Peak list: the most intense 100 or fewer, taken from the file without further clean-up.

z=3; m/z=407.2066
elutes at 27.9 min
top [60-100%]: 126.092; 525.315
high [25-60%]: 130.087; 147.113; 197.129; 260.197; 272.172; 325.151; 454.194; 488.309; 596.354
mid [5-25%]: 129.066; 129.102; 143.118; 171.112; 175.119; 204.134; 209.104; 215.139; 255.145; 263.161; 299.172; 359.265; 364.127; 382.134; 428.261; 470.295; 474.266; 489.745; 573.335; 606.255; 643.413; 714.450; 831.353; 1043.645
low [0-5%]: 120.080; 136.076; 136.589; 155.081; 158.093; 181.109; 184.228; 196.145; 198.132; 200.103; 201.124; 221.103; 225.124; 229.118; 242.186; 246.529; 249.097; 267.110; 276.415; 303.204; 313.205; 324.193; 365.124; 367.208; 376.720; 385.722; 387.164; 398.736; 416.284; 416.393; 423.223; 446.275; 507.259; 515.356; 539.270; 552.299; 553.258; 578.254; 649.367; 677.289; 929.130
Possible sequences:
1. EIDEHAPGVPR [almost certain]
Monoisotopic mass: 1218.5993 Da; Precursor mass error: -1.1 ppm; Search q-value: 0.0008; Measured neutral mass: 1218.598 Da; Residues the ladder does not order: E1-E4, G8-V9
Peak assignments: 136.589 y2++; 158.093 y1-NH3+; 175.119 y1+; 215.139 a2+; 225.124 b2-H2O+; 255.145 y2-NH3+; 263.161 y5++; 272.172 y2+; 364.127 int. DEH-H2O; 367.208 y7++; 382.134 int. DEH; 428.261 y4+; 525.315 y5+; 596.354 y6+; 606.255 b5-H2O+; 677.289 b6-H2O+

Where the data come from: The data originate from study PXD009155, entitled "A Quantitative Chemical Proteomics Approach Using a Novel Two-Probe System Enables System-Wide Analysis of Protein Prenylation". Organisms in this study: Homo sapiens and Mus musculus. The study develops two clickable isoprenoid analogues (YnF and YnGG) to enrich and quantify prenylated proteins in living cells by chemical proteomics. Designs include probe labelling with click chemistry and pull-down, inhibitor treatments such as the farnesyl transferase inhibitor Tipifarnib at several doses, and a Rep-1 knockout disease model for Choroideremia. Digested with trypsin. MS instrument: Q Exactive.